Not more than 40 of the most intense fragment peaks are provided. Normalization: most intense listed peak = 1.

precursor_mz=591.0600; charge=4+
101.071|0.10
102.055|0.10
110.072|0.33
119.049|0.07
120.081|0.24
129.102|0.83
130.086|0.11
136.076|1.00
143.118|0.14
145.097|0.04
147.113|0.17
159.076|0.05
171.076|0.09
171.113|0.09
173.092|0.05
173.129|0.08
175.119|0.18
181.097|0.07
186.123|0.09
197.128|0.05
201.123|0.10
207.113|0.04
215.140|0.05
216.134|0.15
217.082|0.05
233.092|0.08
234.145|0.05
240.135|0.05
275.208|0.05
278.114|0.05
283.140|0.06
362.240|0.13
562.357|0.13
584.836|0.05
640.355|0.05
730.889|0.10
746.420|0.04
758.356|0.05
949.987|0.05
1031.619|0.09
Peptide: YNGKSEDTAVQHGLEGLSISKK
Certainty: 90%
Modifications: none; Molecular formula: C101H165N29O36; Monoisotopic mass: 2360.1972 Da; Precursor error: +5.8 ppm; Intensity explained: 76%; Protein's organism: Homo sapiens; Measured neutral mass: 2360.211 Da
Labelled peaks:
| m/z | ion |
|---|---|
| 147.113 | y1 |
| 275.208 | y2 |
| 362.240 | y3 |
| 562.357 | y5 |
| 1031.619 | y10 |
| 584.836 | y11++ |
| 949.987 | y18++ |
| 278.114 | b2 |
| 129.102 | y1-H2O |
| 130.086 | y1-NH3 |
| 640.355 | y12-NH3++ |
| 143.118 | internal AV-CO |
| 145.097 | internal TA-CO |
| 171.113 | internal AV |
| 173.092 | internal TA |
| 173.129 | internal LS-CO |
| 186.123 | internal GK |
| 201.123 | internal LS |
| 216.134 | internal KS |
| 217.082 | internal SE |
| 101.071 | immonium Q |
| 102.055 | immonium E |
| 110.072 | immonium H |
| 136.076 | immonium Y |

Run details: The sample originates from Homo sapiens. Proteins were subjected to digestion with trypsin. Tandem mass spectra were obtained by HCD.